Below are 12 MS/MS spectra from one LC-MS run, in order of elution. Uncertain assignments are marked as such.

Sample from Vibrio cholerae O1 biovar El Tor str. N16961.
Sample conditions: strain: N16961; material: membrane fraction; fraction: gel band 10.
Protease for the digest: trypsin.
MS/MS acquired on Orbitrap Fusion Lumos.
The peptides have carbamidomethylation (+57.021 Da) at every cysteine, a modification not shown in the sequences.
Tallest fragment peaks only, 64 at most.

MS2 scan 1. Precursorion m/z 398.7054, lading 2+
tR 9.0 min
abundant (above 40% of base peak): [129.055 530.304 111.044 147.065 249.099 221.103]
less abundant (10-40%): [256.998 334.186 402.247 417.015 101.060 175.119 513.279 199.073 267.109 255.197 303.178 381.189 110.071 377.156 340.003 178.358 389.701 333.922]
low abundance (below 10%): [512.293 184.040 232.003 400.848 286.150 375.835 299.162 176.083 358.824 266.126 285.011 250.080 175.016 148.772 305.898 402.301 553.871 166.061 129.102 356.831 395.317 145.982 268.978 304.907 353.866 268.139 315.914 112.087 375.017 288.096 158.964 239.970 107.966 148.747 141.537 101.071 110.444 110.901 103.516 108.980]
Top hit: unassigned

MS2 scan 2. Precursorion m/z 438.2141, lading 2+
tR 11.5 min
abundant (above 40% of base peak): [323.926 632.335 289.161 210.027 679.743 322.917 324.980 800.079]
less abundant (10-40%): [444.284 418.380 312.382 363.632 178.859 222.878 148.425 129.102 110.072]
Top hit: DQETLNR [40%]
Fragment matches: 289.161: y2; 632.335: y5

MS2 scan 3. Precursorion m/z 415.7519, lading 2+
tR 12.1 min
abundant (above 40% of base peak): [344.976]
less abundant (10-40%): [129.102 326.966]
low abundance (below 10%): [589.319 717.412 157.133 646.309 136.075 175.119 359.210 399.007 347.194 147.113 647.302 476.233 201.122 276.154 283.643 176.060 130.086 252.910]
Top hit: IKIEAEK [90%]
Fragment matches: 129.102: y1-18; 130.086: y1-17; 147.113: y1; 276.154: y2; 347.194: y3; 359.210: y6(2+); 476.233: y4; 589.319: y5; 717.412: y6

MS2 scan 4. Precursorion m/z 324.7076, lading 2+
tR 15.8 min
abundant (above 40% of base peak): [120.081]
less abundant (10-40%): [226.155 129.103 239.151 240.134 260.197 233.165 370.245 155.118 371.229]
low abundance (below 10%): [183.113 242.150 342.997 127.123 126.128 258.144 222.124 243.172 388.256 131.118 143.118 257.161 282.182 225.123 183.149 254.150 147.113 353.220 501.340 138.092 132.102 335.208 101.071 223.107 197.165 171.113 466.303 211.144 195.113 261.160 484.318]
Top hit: no reliable match

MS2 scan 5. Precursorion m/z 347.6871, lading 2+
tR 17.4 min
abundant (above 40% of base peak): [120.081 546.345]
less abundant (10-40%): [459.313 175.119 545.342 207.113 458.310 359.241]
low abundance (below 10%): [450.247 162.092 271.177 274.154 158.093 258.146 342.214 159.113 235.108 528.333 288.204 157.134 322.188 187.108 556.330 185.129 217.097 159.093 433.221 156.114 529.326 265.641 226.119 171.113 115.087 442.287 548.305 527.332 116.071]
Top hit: not identified

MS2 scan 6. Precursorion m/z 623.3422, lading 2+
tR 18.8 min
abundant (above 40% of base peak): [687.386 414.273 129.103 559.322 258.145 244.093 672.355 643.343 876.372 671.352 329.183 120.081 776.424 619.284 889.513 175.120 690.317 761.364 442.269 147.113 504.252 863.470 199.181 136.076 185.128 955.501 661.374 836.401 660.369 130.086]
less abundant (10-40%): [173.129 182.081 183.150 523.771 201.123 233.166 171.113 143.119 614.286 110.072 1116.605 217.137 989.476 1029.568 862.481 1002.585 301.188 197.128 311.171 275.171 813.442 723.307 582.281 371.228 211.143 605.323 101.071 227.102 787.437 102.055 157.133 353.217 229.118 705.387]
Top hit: DQIITATNLTR [55%]
Fragment matches: 101.071: imm Q; 175.120: y1; 244.093: b2; 329.183: a3; 776.424: y7; 889.513: y8; 1002.585: y9

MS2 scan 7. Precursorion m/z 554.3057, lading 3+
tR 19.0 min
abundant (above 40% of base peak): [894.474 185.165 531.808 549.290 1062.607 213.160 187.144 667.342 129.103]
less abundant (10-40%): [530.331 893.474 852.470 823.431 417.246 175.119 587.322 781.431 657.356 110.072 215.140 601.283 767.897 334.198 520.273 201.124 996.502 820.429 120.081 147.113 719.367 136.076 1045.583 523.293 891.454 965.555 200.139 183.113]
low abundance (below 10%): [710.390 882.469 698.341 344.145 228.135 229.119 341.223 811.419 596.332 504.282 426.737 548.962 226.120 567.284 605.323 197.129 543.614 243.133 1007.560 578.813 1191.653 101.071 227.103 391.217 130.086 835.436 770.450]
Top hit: unidentified
Some peaks fit a peptide that may have been co-isolated: KDDIEPLANHLIER (3+), giving 175.119: y1; 417.246: y3; 530.331: y4; 601.283: b5; 781.431: y6; 811.419: b7; 852.470: y7; 965.555: y8; 996.502: b9; 1062.607: y9; 1191.653: y10

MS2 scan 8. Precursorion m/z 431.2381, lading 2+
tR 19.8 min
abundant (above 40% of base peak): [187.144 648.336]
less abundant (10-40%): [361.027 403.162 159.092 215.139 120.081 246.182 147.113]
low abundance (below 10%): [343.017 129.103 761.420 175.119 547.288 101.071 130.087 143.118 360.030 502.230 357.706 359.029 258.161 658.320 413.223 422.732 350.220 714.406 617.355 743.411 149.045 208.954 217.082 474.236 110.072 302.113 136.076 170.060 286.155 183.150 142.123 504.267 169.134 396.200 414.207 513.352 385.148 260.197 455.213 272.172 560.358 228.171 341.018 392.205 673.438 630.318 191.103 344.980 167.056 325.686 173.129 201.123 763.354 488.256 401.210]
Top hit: FPIDELK [90%]
Fragment matches: 120.081: imm F; 129.103: y1-18; 130.087: y1-17; 147.113: y1; 260.197: y2; 357.706: y6(2+); 504.267: y4; 617.355: y5; 714.406: y6

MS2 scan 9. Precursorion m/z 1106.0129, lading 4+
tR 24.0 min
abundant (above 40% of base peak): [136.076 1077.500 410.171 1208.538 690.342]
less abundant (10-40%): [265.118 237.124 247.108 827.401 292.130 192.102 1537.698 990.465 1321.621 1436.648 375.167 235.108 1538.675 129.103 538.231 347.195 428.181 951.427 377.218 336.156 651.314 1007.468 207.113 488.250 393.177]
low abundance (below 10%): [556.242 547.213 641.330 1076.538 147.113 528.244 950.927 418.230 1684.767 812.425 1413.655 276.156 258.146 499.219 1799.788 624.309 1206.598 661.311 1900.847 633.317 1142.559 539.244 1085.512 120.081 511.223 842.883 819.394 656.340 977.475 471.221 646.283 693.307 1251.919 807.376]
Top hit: no confident match

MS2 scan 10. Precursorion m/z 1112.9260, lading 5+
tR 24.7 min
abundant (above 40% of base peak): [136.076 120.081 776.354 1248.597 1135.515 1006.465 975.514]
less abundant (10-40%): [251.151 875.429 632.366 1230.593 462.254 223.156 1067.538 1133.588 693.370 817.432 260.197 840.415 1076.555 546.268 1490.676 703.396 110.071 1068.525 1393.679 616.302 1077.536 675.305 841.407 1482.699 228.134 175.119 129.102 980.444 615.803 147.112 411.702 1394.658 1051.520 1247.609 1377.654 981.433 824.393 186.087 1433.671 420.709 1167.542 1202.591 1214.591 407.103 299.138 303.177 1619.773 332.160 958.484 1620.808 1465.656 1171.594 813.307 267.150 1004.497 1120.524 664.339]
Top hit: no peptide assigned

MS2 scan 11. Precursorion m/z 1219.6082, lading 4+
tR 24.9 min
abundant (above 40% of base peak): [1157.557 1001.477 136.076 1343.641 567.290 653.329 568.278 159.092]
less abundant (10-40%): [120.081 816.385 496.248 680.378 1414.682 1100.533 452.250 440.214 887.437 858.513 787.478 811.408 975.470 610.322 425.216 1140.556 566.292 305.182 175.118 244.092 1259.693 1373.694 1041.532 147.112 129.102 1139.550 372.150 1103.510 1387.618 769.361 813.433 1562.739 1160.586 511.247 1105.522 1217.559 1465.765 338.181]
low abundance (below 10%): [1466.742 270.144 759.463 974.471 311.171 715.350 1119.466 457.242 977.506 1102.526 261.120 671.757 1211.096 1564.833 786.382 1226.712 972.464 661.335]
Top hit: unassigned

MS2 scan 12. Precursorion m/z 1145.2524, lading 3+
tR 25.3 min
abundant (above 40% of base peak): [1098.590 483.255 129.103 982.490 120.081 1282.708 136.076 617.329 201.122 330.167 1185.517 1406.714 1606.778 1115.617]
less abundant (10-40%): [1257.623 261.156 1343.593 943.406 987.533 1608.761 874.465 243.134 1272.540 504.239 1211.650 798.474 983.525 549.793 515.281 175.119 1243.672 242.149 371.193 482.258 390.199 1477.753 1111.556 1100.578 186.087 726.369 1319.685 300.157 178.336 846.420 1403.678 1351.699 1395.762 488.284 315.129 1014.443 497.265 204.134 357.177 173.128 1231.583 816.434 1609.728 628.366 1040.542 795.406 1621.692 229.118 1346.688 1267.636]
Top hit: unassigned
Some peaks fit a peptide that may have been co-isolated: KATVDLGLNADIALGDGTVSTYFQHDILNENK (3+), giving 261.156: y2; 390.199: y3; 504.239: y4; 515.281: b5; 617.329: y5; 628.366: b6; 798.474: b8; 982.490: y8; 1257.623: y10; 1282.708: b13; 1608.761: y13